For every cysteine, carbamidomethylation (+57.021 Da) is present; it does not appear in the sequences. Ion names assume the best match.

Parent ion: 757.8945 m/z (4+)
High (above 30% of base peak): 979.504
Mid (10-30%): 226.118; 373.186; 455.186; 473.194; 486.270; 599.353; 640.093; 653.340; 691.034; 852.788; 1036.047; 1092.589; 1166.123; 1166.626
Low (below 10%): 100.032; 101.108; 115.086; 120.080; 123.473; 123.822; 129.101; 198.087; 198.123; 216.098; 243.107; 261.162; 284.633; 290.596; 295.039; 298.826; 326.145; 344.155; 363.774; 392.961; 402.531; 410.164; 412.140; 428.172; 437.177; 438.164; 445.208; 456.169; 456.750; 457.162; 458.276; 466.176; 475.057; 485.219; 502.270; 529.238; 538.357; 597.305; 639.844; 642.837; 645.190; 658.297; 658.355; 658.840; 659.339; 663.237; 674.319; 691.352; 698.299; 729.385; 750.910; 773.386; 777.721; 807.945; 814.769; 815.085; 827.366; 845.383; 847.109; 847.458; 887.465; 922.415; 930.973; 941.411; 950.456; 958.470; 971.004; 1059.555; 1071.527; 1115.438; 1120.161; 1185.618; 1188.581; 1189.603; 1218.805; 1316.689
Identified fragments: {"101.108": "imm(K)", "120.080": "imm(F)", "198.087": "int NT-H2O", "198.123": "int PQ-CO", "216.098": "int NT", "226.118": "int PQ", "243.107": "b3+", "326.145": "b4-H2O+", "344.155": "b4+", "373.186": "int PQF", "455.186": "b5-H2O+", "456.169": "b5-NH3+", "473.194": "b5+", "486.270": "int PQFI", "502.270": "y4+", "529.238": "int PSCIA", "599.353": "int PQFII", "653.340": "y18+++", "658.840": "y12++", "659.339": "y12++ isotope", "674.319": "y6+", "691.034": "y19+++", "698.299": "b7+", "750.910": "y14++", "773.386": "y7+", "827.366": "b8-H2O+", "845.383": "b8+", "852.788": "y23+++", "887.465": "y16++", "930.973": "y17++", "958.470": "b9+", "971.004": "y18-NH3++", "979.504": "y18++", "1036.047": "y19++", "1059.555": "y10+", "1071.527": "b10+", "1092.589": "y20++", "1166.123": "y21++", "1166.626": "y21++ isotope", "1188.581": "y11+", "1316.689": "y12+"}
Ranked matches: {"AGNTEPQFIIPSCIAIKESAKVGDQAQR": "99%"}
PTMs: only the fixed ones
Formula: C130H214N38O43S
Theoretical neutral mass: 3027.5448 Da
Precursor mass error: +1.4 ppm
Intensity explained: 75%
Source protein: Actin-related protein 3 (ACTR3, P61158)
Residues: 22-49
Protein's organism: Homo sapiens
Order not shown by the fragments: A1-N3, P6-Q7, C13-I14, A15-I16, S19-K21, G23-D24, Q25-R28

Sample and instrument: Organism: Homo sapiens. For these spectra the fragmentation method was HCD.